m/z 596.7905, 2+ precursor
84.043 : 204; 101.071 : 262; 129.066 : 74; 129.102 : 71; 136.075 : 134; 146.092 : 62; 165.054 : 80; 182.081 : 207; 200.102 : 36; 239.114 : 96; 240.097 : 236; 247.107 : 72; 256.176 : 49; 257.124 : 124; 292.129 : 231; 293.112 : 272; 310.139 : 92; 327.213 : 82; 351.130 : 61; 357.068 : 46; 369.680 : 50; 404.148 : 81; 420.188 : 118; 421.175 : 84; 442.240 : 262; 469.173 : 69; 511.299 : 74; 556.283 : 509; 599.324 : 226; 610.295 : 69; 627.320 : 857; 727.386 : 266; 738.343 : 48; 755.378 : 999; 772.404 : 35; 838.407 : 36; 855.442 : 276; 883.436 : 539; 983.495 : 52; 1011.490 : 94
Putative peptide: RVADNAQQQY [99%]
PTMs: none
Monoisotopic mass: 1191.5632 Da
Mass error: +2.7 ppm
Intensity explained: 84%
Bonds covered: 8 of 9
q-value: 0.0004
Taxon: Homo sapiens
Residues whose order the peaks leave open: R1-V2
What each peak is: 182.081: y1; 310.139: y2; 256.176: b2; 327.213: b3; 442.240: b4; 556.283: b5; 627.320: b6; 755.378: b7; 883.436: b8; 1011.490: b9; 292.129: y2-H2O; 293.112: y2-NH3; 420.188: y3-H2O; 421.175: y3-NH3; 610.295: b6-NH3; 369.680: b7-NH3^2; 599.324: a6; 727.386: a7; 855.442: a8; 983.495: a9; 200.102: int. AQ; 257.124: int. QQ; 84.043: Imm-Q-NH3; 101.071: Imm-Q; 136.075: Imm-Y

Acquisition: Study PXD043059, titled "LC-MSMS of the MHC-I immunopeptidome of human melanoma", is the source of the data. Organism(s): Homo sapiens. Recorded for this sample: extract: MHC class I immunoprecipitated peptides. Which protease was used? None; the peptides were measured undigested. For these measurements the instrument was orbitrap.